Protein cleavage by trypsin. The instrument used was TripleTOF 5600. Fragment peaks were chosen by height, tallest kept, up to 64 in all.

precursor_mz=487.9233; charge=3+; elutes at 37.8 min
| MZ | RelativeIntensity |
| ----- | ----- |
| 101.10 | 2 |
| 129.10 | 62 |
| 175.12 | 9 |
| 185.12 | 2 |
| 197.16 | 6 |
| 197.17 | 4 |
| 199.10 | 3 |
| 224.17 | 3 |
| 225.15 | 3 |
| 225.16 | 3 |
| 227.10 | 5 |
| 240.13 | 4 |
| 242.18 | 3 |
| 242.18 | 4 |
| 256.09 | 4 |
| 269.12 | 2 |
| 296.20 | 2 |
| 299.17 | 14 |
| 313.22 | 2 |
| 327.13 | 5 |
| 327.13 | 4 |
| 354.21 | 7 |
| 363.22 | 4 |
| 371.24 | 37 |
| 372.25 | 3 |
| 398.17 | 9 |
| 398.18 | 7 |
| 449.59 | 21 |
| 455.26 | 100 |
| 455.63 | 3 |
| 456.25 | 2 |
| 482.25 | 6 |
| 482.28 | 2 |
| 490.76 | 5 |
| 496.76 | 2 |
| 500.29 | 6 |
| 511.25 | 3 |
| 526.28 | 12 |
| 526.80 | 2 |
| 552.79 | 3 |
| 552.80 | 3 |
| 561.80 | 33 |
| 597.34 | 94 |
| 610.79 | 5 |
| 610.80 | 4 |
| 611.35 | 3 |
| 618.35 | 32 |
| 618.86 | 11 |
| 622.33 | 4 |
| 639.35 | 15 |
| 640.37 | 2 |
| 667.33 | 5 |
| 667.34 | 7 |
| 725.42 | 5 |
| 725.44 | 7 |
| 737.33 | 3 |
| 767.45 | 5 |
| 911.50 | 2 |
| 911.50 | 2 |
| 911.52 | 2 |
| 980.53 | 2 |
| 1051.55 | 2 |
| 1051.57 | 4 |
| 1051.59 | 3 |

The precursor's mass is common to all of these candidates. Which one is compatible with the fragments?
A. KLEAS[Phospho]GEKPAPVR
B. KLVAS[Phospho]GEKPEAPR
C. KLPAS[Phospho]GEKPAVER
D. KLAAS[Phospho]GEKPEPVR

Option: D; peptide: KLAAS[Phospho]GEKPEPVR. The matched b and y ions number 5 for A, 3 for B, 3 for C and 13 for D.

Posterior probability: 99%
Peaks accounted for: 224.17 b2-H2O | 225.16 b2-NH3 | 242.18 b2 | 296.20 b3-NH3 | 299.17 y5^2+ | 313.22 b3 | 354.21 y3-NH3 | 363.22 y6^2+ | 371.24 y3 | 455.26 precursor-H3PO4^3+ | 456.25 y8^2+ | 482.25 precursor-NH3^3+ | 482.28 y4-H2O | 490.76 y9-H3PO4^2+ | 500.29 y4 | 526.28 y10-H3PO4^2+ | 561.80 y11-H3PO4^2+ | 597.34 y5 | 610.79 y11^2+ | 618.35 y12-H3PO4^2+ | 639.35 b7-H3PO4 | 667.33 y12^2+ | 725.42 y6 | 737.33 b7 | 767.45 b8-H3PO4 | 911.50 y8 | 980.53 y9-H3PO4 | 1051.55 y10-H3PO4